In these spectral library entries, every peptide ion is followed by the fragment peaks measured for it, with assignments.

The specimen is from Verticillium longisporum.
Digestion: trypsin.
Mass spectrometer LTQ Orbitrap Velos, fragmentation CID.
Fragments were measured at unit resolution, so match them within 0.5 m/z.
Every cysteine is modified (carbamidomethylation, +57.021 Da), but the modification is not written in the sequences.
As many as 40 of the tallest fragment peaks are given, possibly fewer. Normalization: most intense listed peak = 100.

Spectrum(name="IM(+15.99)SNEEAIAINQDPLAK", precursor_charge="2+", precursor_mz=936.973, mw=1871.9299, peakList=[(428.35, 17, "y(4)"), (453.28, 5), (714.68, 7), (749.12, 6), (765.29, 6), (785.46, 70, "y(7)"), (791.46, 7, "b(7)"), (807.20, 9, "y(15)^2"), (808.41, 6), (858.56, 11), (859.50, 7), (869.46, 8), (874.74, 5), (886.57, 18, "b(8)-H2O"), (887.23, 9, "b(8)-NH3"), (892.26, 7), (898.58, 11, "y(8)"), (904.34, 71, "b(8)"), (905.11, 10), (911.29, 12), (918.31, 9), (919.39, 31), (924.12, 11), (927.32, 9), (957.80, 6), (963.60, 7), (969.71, 100, "y(9)"), (970.66, 6, "y(9) 13C"), (975.27, 14, "b(9)"), (1004.45, 5), (1008.65, 7), (1071.32, 9), (1082.61, 10, "y(10)"), (1088.30, 22), (1153.64, 6, "y(11)"), (1330.56, 7, "b(12)"), (1445.41, 15), (1446.04, 14), (1612.91, 13, "y(15)"), (1726.90, 11, "b(16)")])
Estimated confidence: secure

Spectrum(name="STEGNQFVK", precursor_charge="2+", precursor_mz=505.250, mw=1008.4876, peakList=[(147.19, 2, "y(1)"), (171.05, 2, "b(2)-H2O"), (189.24, 6, "b(2)"), (246.34, 2, "y(2)"), (281.17, 2), (300.13, 4, "b(3)-H2O"), (384.14, 2), (393.30, 4, "y(3)"), (402.42, 6), (411.33, 10, "y(7)^2"), (427.13, 5), (444.06, 8), (453.07, 4), (460.18, 3), (461.13, 2), (462.00, 5, "y(8)^2"), (465.47, 2), (466.72, 3), (468.73, 3), (469.33, 4), (472.62, 4), (474.39, 9), (475.42, 5), (486.76, 8), (487.43, 19), (488.23, 11), (495.78, 24), (496.48, 100, "precursor-H2O^2"), (521.38, 2, "y(4)"), (635.56, 4, "y(5)"), (657.30, 3), (692.42, 18, "y(6)"), (733.56, 3), (747.01, 2), (809.60, 2), (821.43, 40, "y(7)"), (827.26, 3), (845.28, 5, "b(8)-H2O"), (846.31, 6, "b(8)-NH3"), (863.22, 10, "b(8)")])
Estimated confidence: secure

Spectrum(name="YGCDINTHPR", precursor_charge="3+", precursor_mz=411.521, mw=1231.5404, peakList=[(136.08, 16, "immonium Y"), (147.24, 7), (148.21, 4), (175.06, 3), (193.12, 5, "a(2)"), (221.12, 13, "b(2)"), (248.31, 4), (272.29, 14, "y(2)"), (276.13, 3), (312.74, 7, "y(5)^2"), (332.59, 5), (338.40, 10, "y(8)^3"), (358.36, 6), (360.47, 13, "y(6)-H2O^2"), (369.40, 34, "y(6)^2"), (375.14, 4), (375.86, 9), (381.29, 11, "b(3)"), (393.29, 14), (394.29, 9), (396.72, 3), (400.15, 9), (401.80, 15), (402.59, 14), (403.43, 4), (427.00, 23, "y(7)^2"), (478.88, 4), (488.50, 7), (496.18, 10, "b(4)"), (498.14, 21), (506.94, 100, "y(8)^2"), (510.34, 5, "y(4)"), (526.23, 8), (526.89, 7), (535.48, 95, "y(9)^2"), (536.73, 4), (545.39, 4), (551.36, 3), (620.36, 4), (624.49, 5, "y(5)")])
Estimated confidence: secure

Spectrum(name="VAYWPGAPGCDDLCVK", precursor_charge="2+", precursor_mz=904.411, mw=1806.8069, peakList=[(289.21, 3), (312.13, 2), (334.12, 3, "b(3)"), (350.20, 2), (475.25, 3), (492.24, 10, "a(4)"), (493.20, 1), (519.32, 2, "y(4)"), (520.19, 15, "b(4)"), (521.31, 4, "b(4) 13C"), (532.29, 1), (617.40, 2), (645.02, 40, "y(12)^2"), (646.30, 1, "a(6)"), (674.34, 1, "b(6)"), (701.60, 2), (717.36, 3, "a(7)"), (727.36, 2, "b(7)-H2O"), (738.09, 34, "y(13)^2"), (745.34, 33, "b(7)"), (746.34, 9, "b(7) 13C"), (819.33, 6, "y(14)^2"), (819.96, 4), (831.20, 3), (882.36, 3, "b(9)-NH3"), (886.06, 4), (886.81, 4), (1063.40, 57, "y(9)"), (1064.53, 19, "y(9) 13C"), (1134.35, 2, "y(10)"), (1135.43, 1, "y(10) 13C"), (1191.54, 4, "y(11)"), (1192.52, 3, "y(11) 13C"), (1270.55, 2, "y(12)-H2O"), (1288.54, 100, "y(12)"), (1289.55, 39), (1402.56, 1, "b(13)"), (1474.58, 2, "y(13)"), (1661.54, 4, "b(15)"), (1662.67, 2, "b(15) 13C")])
Estimated confidence: secure